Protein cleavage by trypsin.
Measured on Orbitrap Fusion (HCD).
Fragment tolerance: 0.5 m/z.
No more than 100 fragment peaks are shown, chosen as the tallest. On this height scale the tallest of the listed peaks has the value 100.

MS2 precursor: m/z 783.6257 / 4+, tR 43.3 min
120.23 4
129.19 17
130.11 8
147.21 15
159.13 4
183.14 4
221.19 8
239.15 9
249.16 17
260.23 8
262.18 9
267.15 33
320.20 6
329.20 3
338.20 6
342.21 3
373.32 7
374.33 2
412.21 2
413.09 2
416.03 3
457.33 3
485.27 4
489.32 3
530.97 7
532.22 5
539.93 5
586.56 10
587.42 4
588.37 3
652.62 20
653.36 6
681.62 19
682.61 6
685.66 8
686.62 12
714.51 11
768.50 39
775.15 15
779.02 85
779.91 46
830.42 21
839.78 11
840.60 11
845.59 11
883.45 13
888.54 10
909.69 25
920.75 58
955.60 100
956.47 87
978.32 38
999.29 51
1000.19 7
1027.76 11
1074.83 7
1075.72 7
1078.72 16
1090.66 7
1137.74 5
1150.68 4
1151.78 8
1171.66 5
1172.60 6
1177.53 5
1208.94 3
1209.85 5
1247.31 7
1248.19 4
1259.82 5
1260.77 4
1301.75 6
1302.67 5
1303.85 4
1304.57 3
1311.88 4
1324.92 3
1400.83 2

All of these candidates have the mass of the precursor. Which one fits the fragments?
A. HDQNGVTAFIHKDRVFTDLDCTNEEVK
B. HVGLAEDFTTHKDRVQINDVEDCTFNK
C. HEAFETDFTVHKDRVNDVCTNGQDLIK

Choice C, HEAFETDFTVHKDRVNDVCTNGQDLIK.

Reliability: 0.99
Annotated peaks: b24+++ 920.75; y26+++ 999.29; y20+++ 768.50; y17++ 978.32; b2 267.15; y16++ 909.69; b7 830.42; y17+++ 652.62; b17+++ 681.62; y1-H2O 129.19; b2-H2O 249.16; y1 147.21; y23+++ 883.45; b18+++ 714.51; y18++ 1027.76; y15++ 845.59; b22+++ 839.78; y8 888.54; a2 239.15; y18+++ 685.66; y2 260.23; y20++ 1151.78; y10 1090.66; y3 373.32; b3 338.20; y12-H2O 1301.75; b3-H2O 320.20; b10 1177.53; b9++ 539.93; y22++ 1259.82; immonium F 120.23; b4 485.27; a4 457.33; b8++ 489.32; y13-H2O 1400.83